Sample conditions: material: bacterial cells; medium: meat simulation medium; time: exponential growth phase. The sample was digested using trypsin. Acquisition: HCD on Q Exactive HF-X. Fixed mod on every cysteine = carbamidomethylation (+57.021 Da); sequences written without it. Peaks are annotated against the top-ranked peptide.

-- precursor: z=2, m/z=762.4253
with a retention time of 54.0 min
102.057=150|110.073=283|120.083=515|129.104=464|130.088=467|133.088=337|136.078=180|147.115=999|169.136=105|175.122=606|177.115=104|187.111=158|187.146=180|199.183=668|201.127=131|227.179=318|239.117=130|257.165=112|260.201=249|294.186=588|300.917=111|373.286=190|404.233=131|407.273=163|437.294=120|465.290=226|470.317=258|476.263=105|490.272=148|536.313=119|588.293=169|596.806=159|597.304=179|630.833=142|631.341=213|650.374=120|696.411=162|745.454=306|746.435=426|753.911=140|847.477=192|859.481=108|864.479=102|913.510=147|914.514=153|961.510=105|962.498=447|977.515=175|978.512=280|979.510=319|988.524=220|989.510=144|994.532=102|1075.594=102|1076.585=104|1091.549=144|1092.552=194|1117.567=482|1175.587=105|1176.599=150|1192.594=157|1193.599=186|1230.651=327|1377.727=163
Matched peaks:
147.115  y1
294.186  y2
407.273  y3
536.313  y4
470.317  b4
696.411  b6
859.481  b7
988.524  b8
1117.567  b9
1230.651  b10
1377.727  b11
129.104  y1-H2O
130.088  y1-NH3
753.911  precursor-NH3 2+
102.057  Imm-E
120.083  Imm-F
136.078  Imm-Y
Putative IDs:
1) RLSIPEYEELFK, 90%
Modifications: none | Molecular formula: C71H110N16O21 | Mass error: +21.6 ppm | Backbone bonds with an ion: 7 of 11 | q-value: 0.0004